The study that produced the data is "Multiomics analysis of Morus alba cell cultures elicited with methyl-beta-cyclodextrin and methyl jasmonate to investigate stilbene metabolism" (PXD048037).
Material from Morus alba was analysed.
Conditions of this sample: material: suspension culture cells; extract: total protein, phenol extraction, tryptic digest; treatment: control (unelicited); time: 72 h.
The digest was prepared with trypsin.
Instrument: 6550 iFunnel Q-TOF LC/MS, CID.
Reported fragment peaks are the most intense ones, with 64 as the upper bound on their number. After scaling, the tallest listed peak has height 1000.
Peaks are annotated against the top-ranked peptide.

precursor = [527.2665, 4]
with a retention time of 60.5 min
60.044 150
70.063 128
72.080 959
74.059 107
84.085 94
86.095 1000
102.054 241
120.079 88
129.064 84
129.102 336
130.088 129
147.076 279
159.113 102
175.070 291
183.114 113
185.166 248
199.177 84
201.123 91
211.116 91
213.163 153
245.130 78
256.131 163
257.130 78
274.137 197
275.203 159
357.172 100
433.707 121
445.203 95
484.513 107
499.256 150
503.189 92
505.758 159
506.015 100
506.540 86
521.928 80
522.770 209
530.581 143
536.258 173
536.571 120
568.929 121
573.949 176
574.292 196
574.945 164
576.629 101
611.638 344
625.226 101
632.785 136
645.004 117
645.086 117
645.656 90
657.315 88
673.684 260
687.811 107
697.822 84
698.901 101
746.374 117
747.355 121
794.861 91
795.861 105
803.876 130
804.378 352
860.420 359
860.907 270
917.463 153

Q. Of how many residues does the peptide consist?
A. 18 residues long.

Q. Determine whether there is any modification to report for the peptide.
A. None.

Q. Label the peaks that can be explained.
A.
ion	m/z
y1^2+	74.06
y2	275.20
y7^2+	433.71
y10^2+	632.79
y12^2+	746.37
y13^2+	803.88
y13^3+	536.26
y14^2+	860.42
y14^3+	573.95
y15^3+	611.64
y17^3+	673.68
b2	175.07
b3	274.14
y1-18	129.10
y1-17	130.09
y11-18^2+	687.81
y13-18^2+	794.86
b3-18	256.13
a1	60.04
a2	147.08
parent-18^4+	522.77
Imm-P	70.06
Imm-V	72.08
Imm-L/I	86.10
Imm-E	102.05

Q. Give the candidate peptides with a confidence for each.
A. SSVLLDVKPWDDETDMKK (confidence 99%)

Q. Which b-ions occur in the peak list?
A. b2 and b3.

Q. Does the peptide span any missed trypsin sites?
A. 1 altogether: after K17.

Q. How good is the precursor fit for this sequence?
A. From the calculated m/z, 527.2660, an error of +0.9 ppm follows.

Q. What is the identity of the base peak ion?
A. m/z 86.095 represents Imm-L/I, namely the immonium ion of leucine or isoleucine.